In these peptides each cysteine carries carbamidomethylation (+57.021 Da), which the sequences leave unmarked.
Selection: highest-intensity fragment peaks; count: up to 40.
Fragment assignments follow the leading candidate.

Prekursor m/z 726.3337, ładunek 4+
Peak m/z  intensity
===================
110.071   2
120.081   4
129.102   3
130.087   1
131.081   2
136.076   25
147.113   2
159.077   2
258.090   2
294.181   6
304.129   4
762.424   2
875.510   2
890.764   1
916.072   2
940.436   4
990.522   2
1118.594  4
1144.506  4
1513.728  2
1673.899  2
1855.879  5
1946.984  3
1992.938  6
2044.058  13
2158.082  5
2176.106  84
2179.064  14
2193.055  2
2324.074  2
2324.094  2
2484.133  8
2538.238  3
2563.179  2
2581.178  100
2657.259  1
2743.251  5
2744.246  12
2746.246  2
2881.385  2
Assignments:
110.07: imm. H
120.08: imm. F
129.10: y1-H2O
130.09: y1-NH3
131.08: a2
136.08: imm. Y
147.11: y1
159.08: b2
258.09: int. PC
294.18: y2
304.13: b3-H2O
1513.73: y12
1855.88: y16
1992.94: y17
2193.06: y19
2324.09: y20
2484.13: y21
2563.18: y22-H2O
2581.18: y22
2744.25: y23
Possible identities:
1. ASYPCMSLHGGIDQYDRDSIINDFK | highly likely, 90%
Modified residues: only the fixed ones
Matched intensity: 55%
Backbone bonds with an ion: 10 of 24
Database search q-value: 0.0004
Protein match: Probable ATP-dependent RNA helicase DDX46 (DDX46, Q7L014)
Position in protein: 642-666
Organism: Homo sapiens
Observed mass: 2901.306 Da

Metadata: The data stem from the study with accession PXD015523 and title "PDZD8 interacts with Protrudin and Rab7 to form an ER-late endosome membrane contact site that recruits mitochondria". Taxon: Homo sapiens. Recorded for this sample: strain: HCT116; material: cells; treatment: DSP crosslinking; extract: immunoprecipitation, on-bead tryptic digest. Proteins were subjected to digestion with trypsin. Spectra were acquired on Q Exactive Plus. Peaks come from MaxQuant's processed lists, in which most multiply charged fragments are given as 1+.